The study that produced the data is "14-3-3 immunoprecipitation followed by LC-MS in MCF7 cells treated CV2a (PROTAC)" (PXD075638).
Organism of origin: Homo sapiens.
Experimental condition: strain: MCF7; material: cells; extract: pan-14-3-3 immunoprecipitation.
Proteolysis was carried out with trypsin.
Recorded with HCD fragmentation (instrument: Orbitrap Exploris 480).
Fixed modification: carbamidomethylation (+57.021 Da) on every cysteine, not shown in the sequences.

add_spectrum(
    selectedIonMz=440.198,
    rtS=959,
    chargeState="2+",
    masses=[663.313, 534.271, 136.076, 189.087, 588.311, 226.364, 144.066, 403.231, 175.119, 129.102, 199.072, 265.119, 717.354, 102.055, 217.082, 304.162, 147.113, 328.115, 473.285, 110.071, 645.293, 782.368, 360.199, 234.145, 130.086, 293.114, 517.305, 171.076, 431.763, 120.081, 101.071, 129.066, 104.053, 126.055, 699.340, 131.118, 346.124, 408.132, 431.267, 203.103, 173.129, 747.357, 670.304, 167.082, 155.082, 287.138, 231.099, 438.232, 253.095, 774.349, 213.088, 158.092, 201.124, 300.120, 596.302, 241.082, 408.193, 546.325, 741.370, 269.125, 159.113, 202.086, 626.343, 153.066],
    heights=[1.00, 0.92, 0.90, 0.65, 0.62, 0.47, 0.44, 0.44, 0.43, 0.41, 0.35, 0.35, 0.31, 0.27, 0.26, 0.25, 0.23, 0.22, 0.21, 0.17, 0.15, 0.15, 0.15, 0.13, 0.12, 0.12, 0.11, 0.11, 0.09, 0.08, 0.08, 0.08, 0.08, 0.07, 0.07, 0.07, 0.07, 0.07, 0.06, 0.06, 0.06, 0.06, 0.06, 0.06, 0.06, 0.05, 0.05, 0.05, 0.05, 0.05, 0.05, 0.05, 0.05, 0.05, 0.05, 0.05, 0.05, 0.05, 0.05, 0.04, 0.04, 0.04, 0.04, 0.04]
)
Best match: DTEMVER
Confidence in the match: secure, 99%
Calculated monoisotopic mass: 878.3804 Da; Share of listed intensity explained: 43%; Cleavages seen: 5 of 6; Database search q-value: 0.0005; From protein: Dedicator of cytokinesis protein 7 (DOCK7, Q96N67); Protein positions: 1063-1069; Neutral mass: 878.381 Da; Residues whose order the peaks leave open: D1-T2
Peak annotations: [(175.119, "y1 +R"), (304.162, "y2 +E"), (403.231, "y3 +V"), (534.271, "y4 +M"), (663.313, "y5 +E"), (217.082, "b2 +DT"), (346.124, "b3 +E"), (158.092, "y1-NH3"), (287.138, "y2-NH3"), (199.072, "b2-H2O"), (328.115, "b3-H2O"), (189.087, "a2"), (203.103, "TE-CO internal"), (213.088, "TE-H2O internal"), (231.099, "TE internal"), (102.055, "imm(E)"), (104.053, "imm(M)")]